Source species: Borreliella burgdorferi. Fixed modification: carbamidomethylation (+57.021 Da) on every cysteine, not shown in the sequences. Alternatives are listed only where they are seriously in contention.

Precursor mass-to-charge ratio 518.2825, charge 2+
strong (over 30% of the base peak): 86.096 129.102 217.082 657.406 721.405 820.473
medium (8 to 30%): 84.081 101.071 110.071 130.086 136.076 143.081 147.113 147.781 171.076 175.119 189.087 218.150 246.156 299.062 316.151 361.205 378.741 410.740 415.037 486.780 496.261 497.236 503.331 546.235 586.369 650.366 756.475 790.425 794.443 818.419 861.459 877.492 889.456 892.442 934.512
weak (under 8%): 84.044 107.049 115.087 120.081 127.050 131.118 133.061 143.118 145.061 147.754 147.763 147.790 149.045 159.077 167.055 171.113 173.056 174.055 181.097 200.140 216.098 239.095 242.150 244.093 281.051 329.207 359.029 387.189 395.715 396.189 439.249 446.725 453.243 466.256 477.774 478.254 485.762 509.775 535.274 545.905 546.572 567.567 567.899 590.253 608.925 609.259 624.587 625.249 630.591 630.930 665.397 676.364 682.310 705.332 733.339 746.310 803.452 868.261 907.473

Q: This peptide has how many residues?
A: The peptide is 9 residues long.

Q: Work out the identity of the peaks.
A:
86.096 → imm L/I
217.082 → b2
129.102 → y1-H2O
189.087 → a2
147.113 → y1
889.456 → b8
818.419 → b7
861.459 → a8
84.081 → imm K-NH3
130.086 → y1-NH3
218.150 → y2
790.425 → a7
200.140 → y2-H2O
120.081 → imm F
509.775 → parent-NH3²⁺
705.332 → b6

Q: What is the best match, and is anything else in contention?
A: [Acetyl]-SSLNNFIAK
Certainty: 90%

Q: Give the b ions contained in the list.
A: b2, b6, b7 and b8.